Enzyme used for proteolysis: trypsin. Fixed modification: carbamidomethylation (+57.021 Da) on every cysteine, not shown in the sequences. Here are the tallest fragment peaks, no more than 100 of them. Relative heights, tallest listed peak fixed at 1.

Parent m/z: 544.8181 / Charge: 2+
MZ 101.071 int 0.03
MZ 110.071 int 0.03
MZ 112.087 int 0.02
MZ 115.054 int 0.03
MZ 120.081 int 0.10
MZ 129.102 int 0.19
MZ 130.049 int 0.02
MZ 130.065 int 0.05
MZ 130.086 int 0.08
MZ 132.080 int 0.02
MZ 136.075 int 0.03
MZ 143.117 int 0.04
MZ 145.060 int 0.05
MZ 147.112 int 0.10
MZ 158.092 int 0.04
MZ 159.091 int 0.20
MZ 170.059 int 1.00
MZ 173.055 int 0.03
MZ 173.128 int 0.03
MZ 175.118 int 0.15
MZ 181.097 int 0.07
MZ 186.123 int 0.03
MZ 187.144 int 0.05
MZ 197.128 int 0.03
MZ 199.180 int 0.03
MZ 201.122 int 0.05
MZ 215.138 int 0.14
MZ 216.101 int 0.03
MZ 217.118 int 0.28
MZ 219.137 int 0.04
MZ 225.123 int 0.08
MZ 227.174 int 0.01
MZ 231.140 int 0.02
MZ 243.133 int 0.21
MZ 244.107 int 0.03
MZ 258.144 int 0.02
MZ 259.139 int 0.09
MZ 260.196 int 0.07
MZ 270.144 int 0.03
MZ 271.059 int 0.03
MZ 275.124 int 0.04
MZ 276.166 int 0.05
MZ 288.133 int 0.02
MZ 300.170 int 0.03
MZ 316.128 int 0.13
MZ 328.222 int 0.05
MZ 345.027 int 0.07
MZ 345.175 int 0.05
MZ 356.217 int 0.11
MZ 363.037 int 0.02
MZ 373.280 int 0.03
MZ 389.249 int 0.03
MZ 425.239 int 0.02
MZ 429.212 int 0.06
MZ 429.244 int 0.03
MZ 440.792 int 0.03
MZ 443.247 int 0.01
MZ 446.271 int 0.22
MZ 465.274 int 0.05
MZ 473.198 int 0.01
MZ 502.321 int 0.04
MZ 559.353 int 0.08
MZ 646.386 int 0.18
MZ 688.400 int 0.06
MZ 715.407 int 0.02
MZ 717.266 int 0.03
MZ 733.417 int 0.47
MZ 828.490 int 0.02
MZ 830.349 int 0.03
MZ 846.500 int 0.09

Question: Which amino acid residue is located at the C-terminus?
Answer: Residue: arginine (R).

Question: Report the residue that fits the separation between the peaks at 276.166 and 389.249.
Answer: The observed gap, 113.083, agrees with the residue mass of leucine or isoleucine (L/I), 113.084.

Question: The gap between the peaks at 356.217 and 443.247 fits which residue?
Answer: The peaks are 87.030 apart, matching serine (S) with residue mass 87.032.

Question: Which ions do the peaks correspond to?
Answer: 175.118: y(1) +R, 276.166: y(2) +T, 389.249: y(3) +I, 446.271: y(4) +G, 559.353: y(5) +L, 646.386: y(6) +S, 733.417: y(7) +S, 846.500: y(8) +L, 130.049: b(1) +[Formyl]-T, 243.133: b(2) +L, 356.217: b(3) +L, 443.247: b(4) +S, 158.092: y(1)-NH3, 259.139: y(2)-NH3, 429.244: y(4)-NH3, 715.407: y(7)-H2O, 828.490: y(8)-H2O, 225.123: b(2)-H2O, 425.239: b(4)-H2O, 215.138: a(2), 328.222: a(3), 258.144: SLG internal, 345.175: SSLG internal, 112.087: R-NH3 immonium

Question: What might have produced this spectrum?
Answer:
* [Formyl]-TLLSSLGITR, probability 0.90

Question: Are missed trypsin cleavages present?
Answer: It has none.